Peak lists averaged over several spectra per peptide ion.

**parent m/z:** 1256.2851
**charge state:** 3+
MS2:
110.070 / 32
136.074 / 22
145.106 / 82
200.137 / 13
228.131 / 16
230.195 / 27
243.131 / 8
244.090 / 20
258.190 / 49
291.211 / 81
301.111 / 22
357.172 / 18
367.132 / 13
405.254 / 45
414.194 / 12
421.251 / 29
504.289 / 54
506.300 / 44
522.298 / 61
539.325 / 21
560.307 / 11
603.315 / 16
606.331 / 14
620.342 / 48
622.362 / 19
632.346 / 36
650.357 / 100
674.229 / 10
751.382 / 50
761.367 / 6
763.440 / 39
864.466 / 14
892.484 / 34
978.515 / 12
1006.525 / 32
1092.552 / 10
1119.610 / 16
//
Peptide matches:
- [+144.1021]-IYTQIENIANDIVFC[+57.0215]HNDLQENNIMNTNK[+144.1021] (confidence 0.99)
Explained intensity: 95% | Bond coverage: 16 of 28 | Residues whose order the peaks leave open: A9-E21
Labelled peaks: 291.211 y1, 405.254 y2, 506.300 y3, 620.342 y4, 751.382 y5, 864.466 y6, 978.515 y7, 1092.552 y8, 258.190 b1, 421.251 b2, 522.298 b3, 650.357 b4, 763.440 b5, 892.484 b6, 1006.525 b7, 1119.610 b8, 603.315 y4-17, 504.289 b3-18, 632.346 b4-18, 230.195 a1, 622.362 a4, 200.137 internal NI-28, 228.131 internal NI, 243.131 internal IE, 244.090 internal EN, 301.111 internal AND, 357.172 internal IEN, 367.132 internal HND, 414.194 internal IAND, 110.070 Imm-H, 136.074 Imm-Y, 145.106 whole tag

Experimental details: The biological material was derived from Plasmodium falciparum. MS/MS fragmentation: HCD.